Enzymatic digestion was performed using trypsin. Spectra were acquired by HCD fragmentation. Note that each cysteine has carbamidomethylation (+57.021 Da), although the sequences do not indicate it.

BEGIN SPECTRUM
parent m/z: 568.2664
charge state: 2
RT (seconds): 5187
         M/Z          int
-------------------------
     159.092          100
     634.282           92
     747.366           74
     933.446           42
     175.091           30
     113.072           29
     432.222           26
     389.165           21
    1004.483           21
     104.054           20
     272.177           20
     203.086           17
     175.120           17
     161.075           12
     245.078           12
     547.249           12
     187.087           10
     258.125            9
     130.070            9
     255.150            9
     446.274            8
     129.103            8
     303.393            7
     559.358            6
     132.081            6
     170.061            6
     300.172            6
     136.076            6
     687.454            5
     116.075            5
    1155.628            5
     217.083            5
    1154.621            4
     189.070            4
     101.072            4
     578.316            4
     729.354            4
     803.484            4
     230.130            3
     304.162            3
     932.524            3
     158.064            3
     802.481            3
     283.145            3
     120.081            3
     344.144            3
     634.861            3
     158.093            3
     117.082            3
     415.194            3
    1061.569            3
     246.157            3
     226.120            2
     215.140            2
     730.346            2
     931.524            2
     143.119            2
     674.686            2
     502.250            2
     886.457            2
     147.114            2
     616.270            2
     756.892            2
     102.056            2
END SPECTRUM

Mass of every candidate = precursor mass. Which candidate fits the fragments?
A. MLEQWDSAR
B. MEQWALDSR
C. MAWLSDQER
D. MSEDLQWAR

MAWLSDQER, option C.

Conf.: 99%
What each peak is: imm(Q) (101.072), imm(E) (102.056), imm(M) (104.054), y1-NH3 (158.093), imm(W) (159.092), a2 (175.091), y1 (175.120), b2 (203.086), internal AW-CO (230.130), internal AW (258.125), internal WL-CO (272.177), internal WL (300.172), y2 (304.162), b3 (389.165), y3-NH3 (415.194), y3 (432.222), b4 (502.250), y4 (547.249), y5-H2O (616.270), y5 (634.282), y6-H2O (729.354), y6-NH3 (730.346), y6 (747.366), y7 (933.446), y8 (1004.483)